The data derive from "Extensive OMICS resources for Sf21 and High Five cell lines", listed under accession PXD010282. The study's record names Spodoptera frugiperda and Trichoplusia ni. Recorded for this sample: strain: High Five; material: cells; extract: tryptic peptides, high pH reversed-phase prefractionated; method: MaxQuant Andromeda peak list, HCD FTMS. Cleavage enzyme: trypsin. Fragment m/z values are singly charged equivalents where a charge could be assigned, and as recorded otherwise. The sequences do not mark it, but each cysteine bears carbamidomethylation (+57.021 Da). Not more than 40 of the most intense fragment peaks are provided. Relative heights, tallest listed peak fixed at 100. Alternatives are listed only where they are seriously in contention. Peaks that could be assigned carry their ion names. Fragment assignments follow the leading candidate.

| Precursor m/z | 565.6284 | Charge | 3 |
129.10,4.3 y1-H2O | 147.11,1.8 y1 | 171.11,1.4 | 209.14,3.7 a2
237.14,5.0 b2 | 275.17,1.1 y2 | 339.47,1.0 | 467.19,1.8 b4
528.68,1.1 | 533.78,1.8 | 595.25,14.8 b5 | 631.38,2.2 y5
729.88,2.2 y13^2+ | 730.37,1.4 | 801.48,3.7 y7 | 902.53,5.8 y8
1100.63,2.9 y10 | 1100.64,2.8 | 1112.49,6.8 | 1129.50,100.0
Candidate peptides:
1) HVDDQPTTGIKVEQK: 0.99
PTMs: none
Calculated mass: 1693.8635 Da
Precursor error: -0.1 ppm
Explained intensity: 30%
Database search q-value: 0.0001
Observed mass: 1693.863 Da
Residues the ladder does not order: H1-V2, P6-T7, G9-I10, K11-E13